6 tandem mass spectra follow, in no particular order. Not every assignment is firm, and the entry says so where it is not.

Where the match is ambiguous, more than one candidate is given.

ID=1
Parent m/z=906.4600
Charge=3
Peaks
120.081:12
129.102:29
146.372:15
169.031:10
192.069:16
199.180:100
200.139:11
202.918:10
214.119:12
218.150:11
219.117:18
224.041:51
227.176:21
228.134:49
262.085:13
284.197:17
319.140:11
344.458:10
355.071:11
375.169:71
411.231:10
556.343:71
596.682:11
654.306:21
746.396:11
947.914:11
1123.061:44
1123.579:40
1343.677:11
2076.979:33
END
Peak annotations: no assignments
Candidate sequences: no peptide assigned

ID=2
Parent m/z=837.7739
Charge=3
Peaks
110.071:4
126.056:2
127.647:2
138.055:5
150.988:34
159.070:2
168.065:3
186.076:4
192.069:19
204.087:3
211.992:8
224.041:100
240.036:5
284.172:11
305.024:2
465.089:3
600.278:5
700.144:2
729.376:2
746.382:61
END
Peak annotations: no assignments
Candidate sequences: unknown

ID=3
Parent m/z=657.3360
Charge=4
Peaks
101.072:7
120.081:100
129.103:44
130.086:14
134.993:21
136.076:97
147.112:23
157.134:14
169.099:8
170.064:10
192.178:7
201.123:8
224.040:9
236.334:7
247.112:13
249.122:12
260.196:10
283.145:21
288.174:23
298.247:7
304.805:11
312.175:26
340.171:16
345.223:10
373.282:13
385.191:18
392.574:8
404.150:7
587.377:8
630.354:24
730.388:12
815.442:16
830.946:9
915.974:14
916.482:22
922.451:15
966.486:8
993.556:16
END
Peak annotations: no assignments
Candidate sequences: unknown

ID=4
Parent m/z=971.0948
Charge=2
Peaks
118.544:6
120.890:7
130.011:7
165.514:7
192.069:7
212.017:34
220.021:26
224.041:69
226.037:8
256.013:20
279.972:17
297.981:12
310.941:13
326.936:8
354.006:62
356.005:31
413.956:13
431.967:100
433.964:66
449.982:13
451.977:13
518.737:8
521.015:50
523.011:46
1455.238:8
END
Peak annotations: no assignments
Candidate sequences: no reliable match

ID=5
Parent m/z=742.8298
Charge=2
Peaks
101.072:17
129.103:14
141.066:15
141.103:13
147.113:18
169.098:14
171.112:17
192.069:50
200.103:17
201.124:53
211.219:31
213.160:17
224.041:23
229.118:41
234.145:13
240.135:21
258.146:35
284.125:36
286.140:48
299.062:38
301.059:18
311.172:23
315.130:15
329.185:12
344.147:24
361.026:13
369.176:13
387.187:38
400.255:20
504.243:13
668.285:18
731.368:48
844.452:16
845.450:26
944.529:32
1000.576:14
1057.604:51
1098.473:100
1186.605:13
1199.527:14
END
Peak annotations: no assignments
Candidate sequences: none found

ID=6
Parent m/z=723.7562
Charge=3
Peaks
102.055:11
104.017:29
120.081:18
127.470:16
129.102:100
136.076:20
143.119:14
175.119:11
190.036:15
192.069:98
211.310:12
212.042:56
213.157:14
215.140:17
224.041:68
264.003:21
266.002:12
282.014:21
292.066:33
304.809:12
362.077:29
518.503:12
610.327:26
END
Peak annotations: no assignments
Candidate sequences: none found

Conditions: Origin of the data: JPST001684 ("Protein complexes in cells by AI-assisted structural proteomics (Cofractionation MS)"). The sample material stems from Bacillus subtilis subsp. subtilis str. 168. Proteins were proteolysed with trypsin. The spectra were recorded on Q Exactive.